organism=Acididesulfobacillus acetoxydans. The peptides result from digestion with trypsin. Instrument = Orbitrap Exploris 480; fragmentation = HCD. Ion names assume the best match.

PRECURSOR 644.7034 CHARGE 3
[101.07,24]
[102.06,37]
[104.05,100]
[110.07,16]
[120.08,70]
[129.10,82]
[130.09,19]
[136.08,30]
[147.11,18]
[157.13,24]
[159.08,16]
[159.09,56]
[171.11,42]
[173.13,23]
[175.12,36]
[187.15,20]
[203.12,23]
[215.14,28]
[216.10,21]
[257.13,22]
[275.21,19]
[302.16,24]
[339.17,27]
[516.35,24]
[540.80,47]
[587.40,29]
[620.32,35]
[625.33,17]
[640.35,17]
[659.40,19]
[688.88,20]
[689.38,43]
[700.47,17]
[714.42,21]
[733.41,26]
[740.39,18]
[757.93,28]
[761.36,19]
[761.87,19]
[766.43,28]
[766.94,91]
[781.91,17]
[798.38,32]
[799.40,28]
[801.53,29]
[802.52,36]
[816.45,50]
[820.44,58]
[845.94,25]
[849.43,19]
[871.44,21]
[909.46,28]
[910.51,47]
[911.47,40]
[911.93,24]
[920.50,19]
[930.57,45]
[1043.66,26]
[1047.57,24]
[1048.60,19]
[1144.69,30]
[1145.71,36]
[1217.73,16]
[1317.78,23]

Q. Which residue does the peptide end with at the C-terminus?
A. Lysine, i.e. K.

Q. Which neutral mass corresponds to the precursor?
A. The expression (m/z − 1.00728) × 3 evaluates to 1931.088 Da.

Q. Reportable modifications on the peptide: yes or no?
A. Nope.

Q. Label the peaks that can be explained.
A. Q immonium = 101.07 | E immonium = 102.06 | M immonium = 104.05 | y(1)-H2O = 129.10 | y(1)-NH3 = 130.09 | y(1) = 147.11 | b(2) = 171.11 | y(2) = 275.21 | b(3) = 302.16 | y(5) = 516.35 | y(6) = 587.40 | y(7) = 700.47 | y(14)-NH3^2 = 714.42 | y(15)-NH3^2 = 757.93 | y(8) = 801.53 | b(9)-H2O = 871.44 | y(9) = 930.57 | y(10) = 1043.66 | y(11) = 1144.69

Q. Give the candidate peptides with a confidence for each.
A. IGMVSQTATIETIAGALKK (confidence 99%)

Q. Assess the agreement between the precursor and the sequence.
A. +6.3 ppm, based on a calculated m/z of 644.6993.